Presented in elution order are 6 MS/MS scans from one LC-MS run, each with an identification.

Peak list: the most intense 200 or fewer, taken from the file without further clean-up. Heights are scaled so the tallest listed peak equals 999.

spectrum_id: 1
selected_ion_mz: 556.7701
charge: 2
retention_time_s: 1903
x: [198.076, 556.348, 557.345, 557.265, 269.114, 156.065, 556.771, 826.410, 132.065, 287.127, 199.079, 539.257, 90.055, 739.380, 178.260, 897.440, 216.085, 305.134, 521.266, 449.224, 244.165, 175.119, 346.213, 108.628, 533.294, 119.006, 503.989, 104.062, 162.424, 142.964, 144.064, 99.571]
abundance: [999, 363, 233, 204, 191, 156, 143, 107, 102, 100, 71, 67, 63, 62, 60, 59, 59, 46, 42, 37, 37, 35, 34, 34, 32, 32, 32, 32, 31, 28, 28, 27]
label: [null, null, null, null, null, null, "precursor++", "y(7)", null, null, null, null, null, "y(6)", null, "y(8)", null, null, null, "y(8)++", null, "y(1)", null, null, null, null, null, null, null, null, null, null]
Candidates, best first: {"TNASYEGSKR": "90%"}
Calculated mass: 1111.5258 Da

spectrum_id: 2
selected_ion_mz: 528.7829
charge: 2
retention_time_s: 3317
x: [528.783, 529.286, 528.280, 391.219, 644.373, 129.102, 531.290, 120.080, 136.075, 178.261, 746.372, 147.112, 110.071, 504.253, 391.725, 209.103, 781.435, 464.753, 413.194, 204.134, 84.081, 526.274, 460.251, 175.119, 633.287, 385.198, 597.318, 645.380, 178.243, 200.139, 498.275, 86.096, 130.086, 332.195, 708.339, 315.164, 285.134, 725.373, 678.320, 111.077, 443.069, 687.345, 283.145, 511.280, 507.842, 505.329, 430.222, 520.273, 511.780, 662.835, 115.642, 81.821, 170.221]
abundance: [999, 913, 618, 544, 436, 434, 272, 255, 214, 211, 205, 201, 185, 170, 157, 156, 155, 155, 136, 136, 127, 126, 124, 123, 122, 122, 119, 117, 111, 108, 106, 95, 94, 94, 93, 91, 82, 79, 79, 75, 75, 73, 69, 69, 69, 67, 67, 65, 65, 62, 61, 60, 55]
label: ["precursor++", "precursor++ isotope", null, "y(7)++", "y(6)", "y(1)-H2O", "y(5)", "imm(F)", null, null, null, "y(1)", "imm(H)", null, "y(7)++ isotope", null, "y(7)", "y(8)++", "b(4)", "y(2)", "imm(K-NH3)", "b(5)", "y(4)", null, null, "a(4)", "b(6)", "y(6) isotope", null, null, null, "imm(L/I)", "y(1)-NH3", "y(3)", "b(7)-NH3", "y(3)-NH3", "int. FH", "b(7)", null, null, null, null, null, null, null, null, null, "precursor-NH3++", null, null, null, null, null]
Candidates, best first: {"GAFHLAQQGK": "99%"}
Calculated mass: 1055.5512 Da

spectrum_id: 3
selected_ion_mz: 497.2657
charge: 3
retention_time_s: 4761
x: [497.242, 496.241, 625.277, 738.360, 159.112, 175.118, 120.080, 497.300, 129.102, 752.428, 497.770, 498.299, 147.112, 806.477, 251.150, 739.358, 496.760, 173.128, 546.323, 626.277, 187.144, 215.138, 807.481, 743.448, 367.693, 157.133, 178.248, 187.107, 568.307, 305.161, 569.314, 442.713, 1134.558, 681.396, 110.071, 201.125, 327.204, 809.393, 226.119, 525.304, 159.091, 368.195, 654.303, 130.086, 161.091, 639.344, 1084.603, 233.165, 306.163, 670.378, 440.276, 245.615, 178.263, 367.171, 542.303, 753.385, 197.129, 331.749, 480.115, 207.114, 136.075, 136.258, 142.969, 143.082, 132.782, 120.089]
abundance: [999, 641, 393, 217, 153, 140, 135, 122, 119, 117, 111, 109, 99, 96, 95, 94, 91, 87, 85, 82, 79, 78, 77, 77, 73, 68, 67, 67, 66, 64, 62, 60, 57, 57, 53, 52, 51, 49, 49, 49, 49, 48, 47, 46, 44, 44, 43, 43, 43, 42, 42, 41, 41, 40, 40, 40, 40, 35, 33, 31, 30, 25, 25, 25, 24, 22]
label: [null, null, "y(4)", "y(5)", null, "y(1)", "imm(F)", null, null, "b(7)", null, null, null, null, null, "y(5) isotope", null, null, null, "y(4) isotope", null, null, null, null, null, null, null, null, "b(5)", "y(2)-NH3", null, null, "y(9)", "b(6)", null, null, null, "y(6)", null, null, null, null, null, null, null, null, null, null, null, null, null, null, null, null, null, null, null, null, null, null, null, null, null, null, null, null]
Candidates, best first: {"LNKPDIAIEC[+71.0371]FR": "90%"}

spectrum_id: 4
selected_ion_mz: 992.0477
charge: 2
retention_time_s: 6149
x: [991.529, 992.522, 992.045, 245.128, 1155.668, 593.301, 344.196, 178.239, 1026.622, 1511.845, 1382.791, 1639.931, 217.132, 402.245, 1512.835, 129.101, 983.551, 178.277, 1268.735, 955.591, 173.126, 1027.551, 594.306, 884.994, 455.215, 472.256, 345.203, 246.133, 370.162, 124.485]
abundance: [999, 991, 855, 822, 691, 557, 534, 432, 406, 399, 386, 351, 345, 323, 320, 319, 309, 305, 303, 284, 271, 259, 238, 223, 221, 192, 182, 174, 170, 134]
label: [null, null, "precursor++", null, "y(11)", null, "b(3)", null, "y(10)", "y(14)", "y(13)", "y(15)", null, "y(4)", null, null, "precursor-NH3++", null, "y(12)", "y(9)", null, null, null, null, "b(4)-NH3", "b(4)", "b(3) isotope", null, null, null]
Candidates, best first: {"TNKQENLEAEVLLVAVGR": "90%"}
Calculated mass: 1982.0797 Da

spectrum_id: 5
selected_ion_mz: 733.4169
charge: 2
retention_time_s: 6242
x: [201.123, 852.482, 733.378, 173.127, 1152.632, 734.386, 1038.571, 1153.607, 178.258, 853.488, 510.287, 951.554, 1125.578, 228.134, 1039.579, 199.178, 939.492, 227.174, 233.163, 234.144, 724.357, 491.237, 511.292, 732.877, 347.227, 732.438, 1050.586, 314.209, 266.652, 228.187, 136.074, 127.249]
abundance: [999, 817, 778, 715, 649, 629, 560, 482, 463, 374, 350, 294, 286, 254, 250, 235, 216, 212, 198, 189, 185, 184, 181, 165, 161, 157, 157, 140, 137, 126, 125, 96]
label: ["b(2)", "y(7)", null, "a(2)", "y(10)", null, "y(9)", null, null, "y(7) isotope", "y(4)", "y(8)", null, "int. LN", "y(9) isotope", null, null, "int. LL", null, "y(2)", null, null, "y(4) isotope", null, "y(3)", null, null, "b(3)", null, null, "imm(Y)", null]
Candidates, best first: {"SLLNSVTQLYLSK": "99%"}
Calculated mass: 1464.8188 Da

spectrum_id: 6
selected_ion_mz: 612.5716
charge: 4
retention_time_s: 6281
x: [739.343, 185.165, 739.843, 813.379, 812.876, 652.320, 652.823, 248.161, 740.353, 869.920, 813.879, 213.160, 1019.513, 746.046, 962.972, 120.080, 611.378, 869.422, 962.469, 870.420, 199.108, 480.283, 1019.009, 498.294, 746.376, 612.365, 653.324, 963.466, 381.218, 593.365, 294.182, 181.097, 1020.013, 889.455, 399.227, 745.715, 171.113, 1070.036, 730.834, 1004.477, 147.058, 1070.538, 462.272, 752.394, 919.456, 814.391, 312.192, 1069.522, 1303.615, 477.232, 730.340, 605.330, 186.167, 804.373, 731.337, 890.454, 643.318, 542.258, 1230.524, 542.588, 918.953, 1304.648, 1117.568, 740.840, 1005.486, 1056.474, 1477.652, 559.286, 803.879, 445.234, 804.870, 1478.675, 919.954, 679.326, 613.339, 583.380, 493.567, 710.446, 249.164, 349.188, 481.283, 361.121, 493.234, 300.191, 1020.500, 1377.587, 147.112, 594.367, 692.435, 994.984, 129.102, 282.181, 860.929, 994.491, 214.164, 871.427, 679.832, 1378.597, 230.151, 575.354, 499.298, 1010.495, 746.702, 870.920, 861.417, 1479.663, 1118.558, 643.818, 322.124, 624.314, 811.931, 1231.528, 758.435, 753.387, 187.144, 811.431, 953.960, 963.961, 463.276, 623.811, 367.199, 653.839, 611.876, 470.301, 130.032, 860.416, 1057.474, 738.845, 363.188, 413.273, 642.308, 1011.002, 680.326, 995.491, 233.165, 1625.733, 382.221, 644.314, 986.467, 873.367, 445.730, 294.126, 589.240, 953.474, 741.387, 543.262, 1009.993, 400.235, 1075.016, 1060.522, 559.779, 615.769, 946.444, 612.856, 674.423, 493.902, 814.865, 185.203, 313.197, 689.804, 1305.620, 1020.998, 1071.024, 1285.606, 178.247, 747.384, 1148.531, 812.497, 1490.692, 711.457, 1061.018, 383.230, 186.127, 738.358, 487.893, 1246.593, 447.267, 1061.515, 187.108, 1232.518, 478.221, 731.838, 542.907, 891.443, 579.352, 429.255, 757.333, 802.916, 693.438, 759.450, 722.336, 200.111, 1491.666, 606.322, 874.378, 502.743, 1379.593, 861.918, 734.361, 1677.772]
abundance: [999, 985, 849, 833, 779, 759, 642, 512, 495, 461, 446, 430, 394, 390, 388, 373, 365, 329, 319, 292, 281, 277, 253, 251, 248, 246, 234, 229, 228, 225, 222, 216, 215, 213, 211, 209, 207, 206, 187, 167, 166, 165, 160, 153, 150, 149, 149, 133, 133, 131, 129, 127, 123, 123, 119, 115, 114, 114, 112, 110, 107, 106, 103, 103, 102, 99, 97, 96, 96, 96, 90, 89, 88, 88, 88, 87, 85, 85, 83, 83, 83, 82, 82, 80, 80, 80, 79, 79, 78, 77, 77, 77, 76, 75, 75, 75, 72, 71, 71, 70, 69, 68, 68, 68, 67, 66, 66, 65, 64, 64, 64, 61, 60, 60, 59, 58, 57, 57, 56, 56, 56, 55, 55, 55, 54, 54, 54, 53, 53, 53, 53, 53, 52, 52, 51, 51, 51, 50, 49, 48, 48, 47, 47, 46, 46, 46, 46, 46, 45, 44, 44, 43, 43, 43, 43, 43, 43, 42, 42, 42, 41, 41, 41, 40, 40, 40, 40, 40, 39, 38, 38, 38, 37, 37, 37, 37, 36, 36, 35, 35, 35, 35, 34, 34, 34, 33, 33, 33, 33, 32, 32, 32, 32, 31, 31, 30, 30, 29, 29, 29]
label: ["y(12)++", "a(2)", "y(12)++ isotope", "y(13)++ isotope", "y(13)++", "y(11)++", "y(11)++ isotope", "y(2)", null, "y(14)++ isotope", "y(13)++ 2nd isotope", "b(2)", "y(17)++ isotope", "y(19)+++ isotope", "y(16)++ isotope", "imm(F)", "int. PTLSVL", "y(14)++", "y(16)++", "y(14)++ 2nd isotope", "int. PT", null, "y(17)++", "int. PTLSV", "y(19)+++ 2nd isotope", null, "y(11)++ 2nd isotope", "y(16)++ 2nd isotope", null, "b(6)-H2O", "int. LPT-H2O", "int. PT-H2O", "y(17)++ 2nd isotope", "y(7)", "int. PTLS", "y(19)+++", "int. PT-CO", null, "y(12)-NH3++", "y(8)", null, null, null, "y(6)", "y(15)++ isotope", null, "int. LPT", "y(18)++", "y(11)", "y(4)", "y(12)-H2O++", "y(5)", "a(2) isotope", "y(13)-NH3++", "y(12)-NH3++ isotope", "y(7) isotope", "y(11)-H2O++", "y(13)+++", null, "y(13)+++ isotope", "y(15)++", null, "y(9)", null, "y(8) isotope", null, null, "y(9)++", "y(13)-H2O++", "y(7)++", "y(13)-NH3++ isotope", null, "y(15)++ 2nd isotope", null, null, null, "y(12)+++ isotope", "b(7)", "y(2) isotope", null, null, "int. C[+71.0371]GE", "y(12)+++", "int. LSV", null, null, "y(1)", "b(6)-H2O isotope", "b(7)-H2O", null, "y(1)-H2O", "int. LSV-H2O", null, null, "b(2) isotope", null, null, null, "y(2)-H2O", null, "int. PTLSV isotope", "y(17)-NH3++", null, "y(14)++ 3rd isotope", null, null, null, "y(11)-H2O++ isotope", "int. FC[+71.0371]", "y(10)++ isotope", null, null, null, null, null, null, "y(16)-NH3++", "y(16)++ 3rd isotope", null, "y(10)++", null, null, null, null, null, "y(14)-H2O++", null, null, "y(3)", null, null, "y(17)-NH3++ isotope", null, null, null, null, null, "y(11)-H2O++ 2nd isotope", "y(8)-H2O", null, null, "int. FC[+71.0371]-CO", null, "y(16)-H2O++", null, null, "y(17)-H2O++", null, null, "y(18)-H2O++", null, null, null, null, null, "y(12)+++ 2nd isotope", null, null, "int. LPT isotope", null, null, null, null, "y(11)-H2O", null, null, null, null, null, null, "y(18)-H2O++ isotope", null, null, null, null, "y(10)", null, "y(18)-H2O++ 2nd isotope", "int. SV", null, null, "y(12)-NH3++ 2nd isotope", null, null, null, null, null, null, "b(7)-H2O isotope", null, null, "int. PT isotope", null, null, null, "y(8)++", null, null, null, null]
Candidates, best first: {"VLPTLSVLFC[+71.0371]GEIDHFKNDTK": "90%"}

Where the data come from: Recorded for this sample: organism: Saccharomyces cerevisiae. Proteolysis was carried out with trypsin. Peptides were fragmented with HCD.